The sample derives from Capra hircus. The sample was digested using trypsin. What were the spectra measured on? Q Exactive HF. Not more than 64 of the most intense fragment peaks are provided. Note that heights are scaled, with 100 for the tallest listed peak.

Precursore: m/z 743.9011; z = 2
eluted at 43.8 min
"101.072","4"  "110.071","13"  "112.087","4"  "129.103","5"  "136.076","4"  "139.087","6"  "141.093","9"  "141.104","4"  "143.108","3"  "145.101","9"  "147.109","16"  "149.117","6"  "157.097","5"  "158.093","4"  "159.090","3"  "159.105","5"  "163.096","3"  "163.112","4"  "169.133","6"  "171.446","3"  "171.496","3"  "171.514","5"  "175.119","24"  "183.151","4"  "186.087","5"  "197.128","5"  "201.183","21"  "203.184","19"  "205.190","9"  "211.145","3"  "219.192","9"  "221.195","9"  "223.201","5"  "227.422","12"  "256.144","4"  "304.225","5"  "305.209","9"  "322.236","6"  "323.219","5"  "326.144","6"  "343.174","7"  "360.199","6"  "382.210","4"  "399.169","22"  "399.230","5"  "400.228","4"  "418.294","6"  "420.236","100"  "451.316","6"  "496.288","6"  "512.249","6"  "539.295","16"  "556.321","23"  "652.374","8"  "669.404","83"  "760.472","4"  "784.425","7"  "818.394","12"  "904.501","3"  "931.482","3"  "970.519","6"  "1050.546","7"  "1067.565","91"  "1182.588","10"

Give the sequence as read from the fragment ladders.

The precursor appears at m/z 743.9011 with charge 2+; its neutral mass is 1485.788 Da.

y series, C-terminal residue first, counted from water plus a proton (19.018):
y1 175.119: +156.101 = R
y3 360.199: +185.080 = perhaps A + N, or G + Q (order unknown)
y5 556.321: +196.122 = perhaps P + V (order unknown)
y6 669.404: +113.083 = L/I
y7 784.425: +115.021 = D
y8 970.519: +186.094 = W
y9 1067.565: +97.046 = P
Delta mass, final y ion to intact peptide (MH+): 419.23 = D with the terminal +304.21

b series, reading in from the N-terminus, initial value a proton (1.007):
b1 420.236: +419.229 = D with the terminal +304.21
b? 818.394: +398.158 = an unassigned stretch
b? 931.482: +113.088 = L/I

Putting the steps together: [+304.2054]-DPWDL[196.122 Da][185.080 Da]R. This is not a full sequence. L stands for leucine or isoleucine, which have the same mass.

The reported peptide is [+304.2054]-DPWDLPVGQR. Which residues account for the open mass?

PV accounts for the 196.122 gap (calc. 196.121).
GQ accounts for the 185.080 gap (calc. 185.080).
Its calculated mass is 1485.788 Da, and the precursor gives 1485.788.

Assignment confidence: high, 99%
Marked peaks: 101.072 (immonium Q) | 112.087 (immonium R-NH3) | 129.103 (internal-VG-CO) | 157.097 (internal-VG) | 158.093 (y1-NH3) | 159.090 (immonium W) | 169.133 (internal-PV-CO) | 175.119 (y1) | 183.151 (internal-LP-CO) | 186.087 (internal-GQ) | 197.128 (internal-PV) | 211.145 (internal-LP) | 343.174 (y3-NH3) | 360.199 (y3) | 382.210 (internal-PVGQ) | 399.169 (internal-PWD) | 420.236 (b1) | 512.249 (internal-PWDL) | 539.295 (y5-NH3) | 556.321 (y5) | 652.374 (y6-NH3) | 669.404 (y6) | 784.425 (y7) | 818.394 (b4) | 931.482 (b5) | 970.519 (y8) | 1050.546 (y9-NH3) | 1067.565 (y9)